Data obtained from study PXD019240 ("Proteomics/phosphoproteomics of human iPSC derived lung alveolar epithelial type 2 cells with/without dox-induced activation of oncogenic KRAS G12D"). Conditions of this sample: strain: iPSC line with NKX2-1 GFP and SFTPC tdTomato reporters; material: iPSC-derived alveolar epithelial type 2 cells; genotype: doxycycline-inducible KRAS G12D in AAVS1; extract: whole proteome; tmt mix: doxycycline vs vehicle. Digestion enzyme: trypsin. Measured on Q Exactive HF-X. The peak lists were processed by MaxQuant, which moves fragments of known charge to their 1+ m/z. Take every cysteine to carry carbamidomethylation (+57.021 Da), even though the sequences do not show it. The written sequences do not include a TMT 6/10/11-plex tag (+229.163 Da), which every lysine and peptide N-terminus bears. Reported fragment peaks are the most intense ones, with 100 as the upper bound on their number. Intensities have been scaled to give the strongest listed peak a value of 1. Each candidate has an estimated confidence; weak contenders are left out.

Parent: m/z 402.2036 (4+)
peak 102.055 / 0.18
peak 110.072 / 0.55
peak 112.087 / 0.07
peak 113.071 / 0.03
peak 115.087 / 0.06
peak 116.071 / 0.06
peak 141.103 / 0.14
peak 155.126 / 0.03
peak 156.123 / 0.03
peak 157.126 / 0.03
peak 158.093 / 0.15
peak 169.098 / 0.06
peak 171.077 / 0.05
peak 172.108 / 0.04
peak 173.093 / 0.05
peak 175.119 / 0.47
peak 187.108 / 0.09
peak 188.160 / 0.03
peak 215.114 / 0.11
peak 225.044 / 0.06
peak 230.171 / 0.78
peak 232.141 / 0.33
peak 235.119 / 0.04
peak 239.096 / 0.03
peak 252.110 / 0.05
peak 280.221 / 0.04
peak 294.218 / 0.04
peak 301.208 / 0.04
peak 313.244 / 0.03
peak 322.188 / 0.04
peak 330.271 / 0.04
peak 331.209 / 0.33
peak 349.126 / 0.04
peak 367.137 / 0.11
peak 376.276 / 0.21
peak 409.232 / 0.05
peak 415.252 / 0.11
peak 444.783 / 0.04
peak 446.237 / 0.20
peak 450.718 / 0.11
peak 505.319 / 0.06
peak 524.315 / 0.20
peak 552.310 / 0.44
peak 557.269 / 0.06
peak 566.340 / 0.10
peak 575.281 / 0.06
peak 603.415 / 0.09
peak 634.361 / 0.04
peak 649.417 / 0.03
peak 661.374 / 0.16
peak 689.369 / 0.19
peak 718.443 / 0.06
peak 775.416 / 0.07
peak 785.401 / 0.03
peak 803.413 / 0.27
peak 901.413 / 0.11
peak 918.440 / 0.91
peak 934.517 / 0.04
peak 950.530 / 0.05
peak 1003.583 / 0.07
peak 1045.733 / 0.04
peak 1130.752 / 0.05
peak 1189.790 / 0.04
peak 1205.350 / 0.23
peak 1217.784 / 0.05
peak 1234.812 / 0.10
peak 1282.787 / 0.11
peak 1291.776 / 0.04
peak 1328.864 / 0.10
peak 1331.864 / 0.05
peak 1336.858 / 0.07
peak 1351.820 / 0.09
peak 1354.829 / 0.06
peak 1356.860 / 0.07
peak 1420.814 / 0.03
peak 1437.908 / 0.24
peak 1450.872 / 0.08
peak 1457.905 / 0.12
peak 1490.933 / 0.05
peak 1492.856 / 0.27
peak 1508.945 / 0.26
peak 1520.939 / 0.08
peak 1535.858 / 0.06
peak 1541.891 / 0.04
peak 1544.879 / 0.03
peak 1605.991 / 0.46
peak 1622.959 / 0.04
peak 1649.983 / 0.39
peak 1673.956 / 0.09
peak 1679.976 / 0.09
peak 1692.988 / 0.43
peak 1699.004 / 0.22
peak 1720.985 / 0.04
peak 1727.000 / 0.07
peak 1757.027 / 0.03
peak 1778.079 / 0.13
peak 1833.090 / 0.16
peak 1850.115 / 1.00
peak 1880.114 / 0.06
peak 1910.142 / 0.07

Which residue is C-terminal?
Arginine (R).

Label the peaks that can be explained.
| m/z | ion |
|---|---|
| 102.055 | imm. E |
| 110.072 | imm. H |
| 112.087 | imm. R-NH3 |
| 158.093 | y1-NH3 |
| 175.119 | y1 |
| 215.114 | y2-NH3 |
| 230.171 | intact tag |
| 232.141 | y2 |
| 252.110 | int(GGH) |
| 301.208 | b1 |
| 331.209 | y3 |
| 367.137 | int(HND) |
| 415.252 | b3 |
| 446.237 | y4 |
| 450.718 | b7-H2O++ |
| 524.315 | a4 |
| 552.310 | b4 |
| 557.269 | y5-H2O |
| 575.281 | y5 |
| 661.374 | a5 |
| 689.369 | b5 |
| 775.416 | a6 |
| 785.401 | b6-H2O |
| 803.413 | b6 |
| 901.413 | b7-NH3 |
| 918.440 | b7 |

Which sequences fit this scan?
AGGHHNDLEDVGR
Assignment confidence: 99%

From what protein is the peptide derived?
Alanine--tRNA ligase, mitochondrial (AARS2, Q5JTZ9), residues 111 to 123.